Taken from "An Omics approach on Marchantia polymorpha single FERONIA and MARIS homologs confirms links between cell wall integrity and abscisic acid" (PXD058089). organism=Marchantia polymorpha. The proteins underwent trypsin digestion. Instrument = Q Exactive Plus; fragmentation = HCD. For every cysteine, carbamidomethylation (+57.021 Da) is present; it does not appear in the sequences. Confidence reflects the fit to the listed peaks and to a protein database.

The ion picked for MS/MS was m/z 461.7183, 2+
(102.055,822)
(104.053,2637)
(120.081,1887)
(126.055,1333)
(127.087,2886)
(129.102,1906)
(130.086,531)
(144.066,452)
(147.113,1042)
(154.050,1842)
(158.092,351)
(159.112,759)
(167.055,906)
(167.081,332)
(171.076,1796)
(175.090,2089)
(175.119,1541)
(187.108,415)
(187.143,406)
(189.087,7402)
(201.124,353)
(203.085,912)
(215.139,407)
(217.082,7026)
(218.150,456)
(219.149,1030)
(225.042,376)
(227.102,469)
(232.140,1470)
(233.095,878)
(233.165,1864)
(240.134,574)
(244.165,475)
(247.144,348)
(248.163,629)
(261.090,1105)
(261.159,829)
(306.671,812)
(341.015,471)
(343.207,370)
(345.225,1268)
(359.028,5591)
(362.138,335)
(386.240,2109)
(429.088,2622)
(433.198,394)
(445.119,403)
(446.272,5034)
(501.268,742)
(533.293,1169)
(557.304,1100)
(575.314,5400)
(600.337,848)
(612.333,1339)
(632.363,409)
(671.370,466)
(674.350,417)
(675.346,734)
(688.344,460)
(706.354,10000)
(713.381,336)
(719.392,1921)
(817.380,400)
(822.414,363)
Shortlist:
  SEMETLGR (0.99)
Modifications: none
Formula: C36H63N11O15S
Calculated mass: 921.4226 Da
Matched intensity: 50%
Bond coverage: 6 of 7
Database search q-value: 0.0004
Taxon: Marchantia polymorpha
Peak annotations: 175.119 y1; 232.140 y2; 345.225 y3; 446.272 y4; 575.314 y5; 706.354 y6; 217.082 b2; 158.092 y1-NH3; 557.304 y5-H2O; 688.344 y6-H2O; 817.380 y7-H2O; 189.087 a2; 187.143 internal-TL-CO; 215.139 internal-TL; 233.095 internal-EM-CO; 261.090 internal-EM; 362.138 internal-MET; 102.055 imm. E; 104.053 imm. M